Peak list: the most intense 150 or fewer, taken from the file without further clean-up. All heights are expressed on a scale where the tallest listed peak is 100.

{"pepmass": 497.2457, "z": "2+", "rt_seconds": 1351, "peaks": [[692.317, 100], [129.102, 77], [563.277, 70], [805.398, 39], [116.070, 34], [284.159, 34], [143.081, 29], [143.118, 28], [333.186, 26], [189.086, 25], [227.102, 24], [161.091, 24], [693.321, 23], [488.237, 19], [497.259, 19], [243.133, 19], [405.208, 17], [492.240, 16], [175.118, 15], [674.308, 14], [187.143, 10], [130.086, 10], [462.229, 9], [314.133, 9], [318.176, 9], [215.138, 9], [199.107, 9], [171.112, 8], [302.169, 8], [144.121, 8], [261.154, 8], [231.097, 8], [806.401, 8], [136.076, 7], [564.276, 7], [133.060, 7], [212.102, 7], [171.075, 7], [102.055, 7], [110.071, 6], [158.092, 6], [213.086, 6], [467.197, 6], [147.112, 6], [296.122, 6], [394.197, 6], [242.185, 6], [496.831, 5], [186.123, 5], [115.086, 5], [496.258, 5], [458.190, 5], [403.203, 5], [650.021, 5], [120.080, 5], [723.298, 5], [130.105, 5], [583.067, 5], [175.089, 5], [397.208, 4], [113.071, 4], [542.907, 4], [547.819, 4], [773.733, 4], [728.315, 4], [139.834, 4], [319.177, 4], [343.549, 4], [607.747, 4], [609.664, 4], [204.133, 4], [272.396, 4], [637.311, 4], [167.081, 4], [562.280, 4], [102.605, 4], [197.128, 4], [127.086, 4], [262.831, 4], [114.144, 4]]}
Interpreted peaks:
175.118 → y1
333.186 → y3
462.229 → y4
563.277 → y5
692.317 → y6
805.398 → y7
403.203 → y7(2+)
189.086 → b2
302.169 → b3
158.092 → y1-17
674.308 → y6-18
394.197 → y7-18(2+)
171.075 → b2-18
284.159 → b3-18
161.091 → a2
488.237 → precursor-18(2+)
187.143 → internal-TI-28
197.128 → internal-TI-18
213.086 → internal-ET-18
215.138 → internal-TI
231.097 → internal-ET
243.133 → internal-IE
102.055 → Imm-E
564.276 → y5 isotope
693.321 → y6 isotope
806.401 → y7 isotope
Top candidate: STIETETGR
Confidence: 0.99
Mods: none; Theoretical neutral mass: 992.4775 Da; Error: -0.6 ppm; Intensity explained: 51%; Cleavages seen: 6 of 8; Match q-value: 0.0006; Protein: BMA-IMB-3, isoform e (Bma-imb-3, A0A1P6BWR2); Position in protein: 148-156; Taxon: Brugia malayi
Looks chimeric with: KLPESPNDDSSGGGK, 3+, precursor 496.57. Ions: y1 147.112, y2 204.133, b2 242.185, y3 261.154, y4 318.176, y5 405.208, y6 492.240

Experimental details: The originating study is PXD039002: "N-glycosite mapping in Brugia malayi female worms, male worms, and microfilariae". The biological material was derived from Brugia malayi. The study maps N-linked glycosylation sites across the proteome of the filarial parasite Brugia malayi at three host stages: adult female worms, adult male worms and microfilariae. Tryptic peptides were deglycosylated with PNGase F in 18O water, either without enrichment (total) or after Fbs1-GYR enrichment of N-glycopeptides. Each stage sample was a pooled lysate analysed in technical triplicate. Recorded for this sample: material: whole worms; time: adult female; treatment: PNGase F deglycosylation in 18O water; extract: total tryptic peptides (no enrichment). Proteolysis was carried out with trypsin. Instrument: Q Exactive, HCD.